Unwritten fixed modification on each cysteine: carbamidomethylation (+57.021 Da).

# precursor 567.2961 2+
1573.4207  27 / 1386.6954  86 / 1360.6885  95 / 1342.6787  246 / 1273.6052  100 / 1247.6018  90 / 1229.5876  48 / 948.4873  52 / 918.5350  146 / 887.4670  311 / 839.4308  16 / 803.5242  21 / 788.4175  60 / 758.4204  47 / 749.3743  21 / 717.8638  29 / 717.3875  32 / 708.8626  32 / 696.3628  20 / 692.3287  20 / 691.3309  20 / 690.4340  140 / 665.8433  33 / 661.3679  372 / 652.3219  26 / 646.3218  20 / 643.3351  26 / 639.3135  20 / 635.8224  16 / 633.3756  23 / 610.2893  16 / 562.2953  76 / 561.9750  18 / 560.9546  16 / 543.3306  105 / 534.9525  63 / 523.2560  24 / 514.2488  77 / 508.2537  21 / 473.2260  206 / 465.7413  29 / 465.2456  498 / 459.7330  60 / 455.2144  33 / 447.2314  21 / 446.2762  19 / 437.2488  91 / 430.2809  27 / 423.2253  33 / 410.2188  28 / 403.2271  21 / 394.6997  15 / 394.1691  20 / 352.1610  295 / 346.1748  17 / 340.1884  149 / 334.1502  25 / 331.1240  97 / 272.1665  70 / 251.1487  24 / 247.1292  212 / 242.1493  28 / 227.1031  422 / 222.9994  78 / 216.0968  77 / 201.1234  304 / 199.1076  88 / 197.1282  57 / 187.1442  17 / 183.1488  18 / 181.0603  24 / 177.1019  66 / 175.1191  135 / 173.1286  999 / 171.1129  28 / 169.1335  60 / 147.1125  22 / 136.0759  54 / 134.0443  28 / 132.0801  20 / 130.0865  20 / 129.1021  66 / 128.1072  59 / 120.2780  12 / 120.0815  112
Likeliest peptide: VDHLPVPELD
Estimated confidence: firm
PTMs: none; Formula: C51H80N12O17; Error: +1.1 ppm; Intensity explained: 33%; Neutral mass: 1132.578 Da
Labelled peaks: b4 = 465.2456 | b6 = 661.3679 | b8 = 887.4670 | b3 = 352.1610 | y2 = 247.1292 | y4 = 473.2260 | int. PEL = 340.1884 | a4 = 437.2488 | b5 = 562.2953 | b7 = 758.4204 | int. PVPE = 423.2253 | y4-H2O = 455.2144 | y1 = 134.0443 | b3-H2O = 334.1502 | a6 = 633.3756 | b4-H2O = 447.2314

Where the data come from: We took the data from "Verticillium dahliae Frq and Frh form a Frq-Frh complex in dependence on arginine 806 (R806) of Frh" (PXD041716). The sample was taken from Verticillium dahliae JR2. Experimental condition: strain: JR2; material: mycelium; medium: simulated xylem medium; time: 2 days; extract: GFP pull-down eluate. Proteins were proteolysed with trypsin. The instrument in this experiment was Q Exactive HF. Where isotope peaks gave a fragment's charge, it was converted to its singly charged m/z.